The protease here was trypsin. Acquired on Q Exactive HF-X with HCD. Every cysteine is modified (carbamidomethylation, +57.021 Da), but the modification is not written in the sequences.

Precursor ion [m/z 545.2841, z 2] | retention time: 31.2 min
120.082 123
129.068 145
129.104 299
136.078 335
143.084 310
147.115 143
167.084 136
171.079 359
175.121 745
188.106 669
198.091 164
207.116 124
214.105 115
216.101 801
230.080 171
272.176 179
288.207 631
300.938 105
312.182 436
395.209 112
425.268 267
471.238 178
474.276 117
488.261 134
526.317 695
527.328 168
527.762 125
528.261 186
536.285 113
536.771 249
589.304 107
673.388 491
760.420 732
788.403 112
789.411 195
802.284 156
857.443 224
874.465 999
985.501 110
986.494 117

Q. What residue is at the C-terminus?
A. R = arginine.

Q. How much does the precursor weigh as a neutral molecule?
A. Multiplying (m/z − 1.00728) by 2 gives a neutral mass of 1088.554 Da.

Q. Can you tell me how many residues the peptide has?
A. Number of residues: 9.

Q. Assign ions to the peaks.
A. {"175.121": "y1", "312.182": "y2", "425.268": "y3", "526.317": "y4", "673.388": "y5", "760.420": "y6", "874.465": "y7", "488.261": "y8^2", "216.101": "b2", "857.443": "y7-NH3", "198.091": "b2-H2O", "188.106": "a2", "536.771": "precursor-NH3^2", "120.082": "F immonium"}

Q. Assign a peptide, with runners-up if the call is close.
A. NTNSFTIHR
How sure: 0.99